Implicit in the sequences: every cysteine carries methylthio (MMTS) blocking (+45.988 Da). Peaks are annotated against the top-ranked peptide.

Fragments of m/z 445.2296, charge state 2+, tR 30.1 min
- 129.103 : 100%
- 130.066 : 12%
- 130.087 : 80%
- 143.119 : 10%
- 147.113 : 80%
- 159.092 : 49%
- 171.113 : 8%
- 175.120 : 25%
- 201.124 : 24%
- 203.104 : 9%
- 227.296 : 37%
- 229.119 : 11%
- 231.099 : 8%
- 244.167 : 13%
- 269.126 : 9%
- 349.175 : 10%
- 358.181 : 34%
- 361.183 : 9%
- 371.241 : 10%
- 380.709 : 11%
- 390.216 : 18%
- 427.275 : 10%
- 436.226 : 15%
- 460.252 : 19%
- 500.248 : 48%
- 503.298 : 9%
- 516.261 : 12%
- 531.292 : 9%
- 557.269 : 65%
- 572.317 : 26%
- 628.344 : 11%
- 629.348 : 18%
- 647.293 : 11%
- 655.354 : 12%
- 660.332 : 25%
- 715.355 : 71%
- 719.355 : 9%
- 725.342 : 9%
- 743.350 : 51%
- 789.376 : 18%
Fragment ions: y1-H2O = 129.103; y1-NH3 = 130.087; y1 = 147.113; immonium W = 159.092; b2-NH3 = 269.126; y6(2+) = 380.709; y3 = 390.216; precursor-H2O(2+) = 436.226; b4 = 500.248; b5 = 557.269; a6 = 715.355; b6-H2O = 725.342; b6 = 743.350
Rank 1: ERVDGWK (very likely, 85%); alternatively something unlisted (long shot, 15%)
PTMs: none | Elemental formula: C39H60N12O12 | Calculated mass: 888.4454 Da | Mass error: -0.8 ppm | Explained intensity: 60% | Backbone bonds with an ion: 4 of 6 | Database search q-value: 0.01 | Precursor neutral mass: 888.445 Da

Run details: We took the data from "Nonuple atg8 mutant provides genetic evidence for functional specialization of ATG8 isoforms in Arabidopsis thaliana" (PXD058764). Sample source (organism): Arabidopsis thaliana. Experimental condition: strain: Col-0; material: seedlings, 7-day-old; extract: streptavidin pull-down of biotinylated proteins, on-bead trypsin digest. Protease for the digest: trypsin. The fragmentation method was HCD, and the measurements were made on Orbitrap Exploris 480.